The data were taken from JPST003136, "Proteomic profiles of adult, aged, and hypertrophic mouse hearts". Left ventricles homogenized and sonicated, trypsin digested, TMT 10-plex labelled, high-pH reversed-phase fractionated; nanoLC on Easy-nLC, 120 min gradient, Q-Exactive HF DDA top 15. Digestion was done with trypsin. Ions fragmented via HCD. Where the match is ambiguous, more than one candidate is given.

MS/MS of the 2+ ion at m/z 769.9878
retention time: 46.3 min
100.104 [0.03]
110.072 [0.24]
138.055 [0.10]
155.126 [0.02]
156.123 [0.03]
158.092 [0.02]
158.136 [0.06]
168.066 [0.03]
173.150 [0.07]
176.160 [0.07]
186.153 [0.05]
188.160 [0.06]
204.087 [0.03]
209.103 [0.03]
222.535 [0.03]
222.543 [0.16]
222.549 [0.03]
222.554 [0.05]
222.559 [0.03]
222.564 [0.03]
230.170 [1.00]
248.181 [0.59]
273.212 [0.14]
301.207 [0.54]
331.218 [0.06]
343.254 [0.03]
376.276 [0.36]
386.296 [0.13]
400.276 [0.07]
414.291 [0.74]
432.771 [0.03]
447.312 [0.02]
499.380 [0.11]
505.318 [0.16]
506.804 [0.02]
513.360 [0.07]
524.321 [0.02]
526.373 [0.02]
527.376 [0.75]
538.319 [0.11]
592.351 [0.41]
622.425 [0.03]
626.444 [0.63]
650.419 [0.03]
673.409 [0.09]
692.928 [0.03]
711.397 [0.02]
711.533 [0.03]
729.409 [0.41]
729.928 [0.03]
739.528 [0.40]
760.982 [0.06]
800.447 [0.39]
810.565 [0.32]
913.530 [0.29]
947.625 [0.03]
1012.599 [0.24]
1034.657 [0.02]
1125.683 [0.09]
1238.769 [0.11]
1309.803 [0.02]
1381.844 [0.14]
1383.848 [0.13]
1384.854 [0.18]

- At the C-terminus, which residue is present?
  Residue: lysine (K).

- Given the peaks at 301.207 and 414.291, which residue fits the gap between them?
  The spacing comes out at 113.084. That corresponds to leucine or isoleucine (L/I), residue mass 113.084.

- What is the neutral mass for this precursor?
  M = (m/z − 1.00728) × 2 = 1537.961 Da.

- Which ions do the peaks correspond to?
  376.276 → y1+ +K(tmt)
505.318 → y2+ +E
592.351 → y3+ +S
729.409 → y4+ +H
800.447 → y5+ +A
913.530 → y6+ +L
1012.599 → y7+ +V
506.804 → y7++
1125.683 → y8+ +I
1238.769 → y9+ +L
301.207 → b1+ +(tmt)-A
414.291 → b2+ +L
527.376 → b3+ +I
626.444 → b4+ +V
739.528 → b5+ +L
810.565 → b6+ +A
947.625 → b7+ +H
1034.657 → b8+ +S
711.397 → y4-H2O+
273.212 → a1+
386.296 → a2+
499.380 → a3+
711.533 → a5+
760.982 → p-H2O++
209.103 → int AH
110.072 → Imm-H
230.170 → intact tag

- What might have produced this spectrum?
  {"(tmt)-ALIVLAHSEK(tmt)": "firm"}

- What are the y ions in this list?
  y1, y2, y3, y4, y5, y6, y7, y8 and y9.